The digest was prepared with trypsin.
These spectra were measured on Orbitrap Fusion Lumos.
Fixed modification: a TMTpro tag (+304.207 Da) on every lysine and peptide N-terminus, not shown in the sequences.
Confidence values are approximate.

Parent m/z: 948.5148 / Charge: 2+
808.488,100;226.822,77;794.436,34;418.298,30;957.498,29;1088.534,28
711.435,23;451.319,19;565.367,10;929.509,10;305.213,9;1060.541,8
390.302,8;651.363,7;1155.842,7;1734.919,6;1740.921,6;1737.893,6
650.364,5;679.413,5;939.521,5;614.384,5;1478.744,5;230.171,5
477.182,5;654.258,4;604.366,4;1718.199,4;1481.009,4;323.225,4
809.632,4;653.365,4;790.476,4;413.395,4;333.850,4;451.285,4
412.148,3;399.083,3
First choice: LFNDYMPPYK
Reliability: 99%
Modified residues: only the fixed ones; Molecular formula: C78[13C]14H136N14[15N]4O22S; Error: +0.1 ppm; Cleavages seen: 9 of 9
Peak annotations: 305.213 -> whole tag | 390.302 -> a1 | 418.298 -> b1 | 451.319 -> y1 | 565.367 -> b2 | 614.384 -> y2 | 679.413 -> b3 | 711.435 -> y3 | 790.476 -> y4-H2O | 794.436 -> b4 | 808.488 -> y4 | 929.509 -> a5 | 939.521 -> y5 | 957.498 -> b5 | 1060.541 -> a6 | 1088.534 -> b6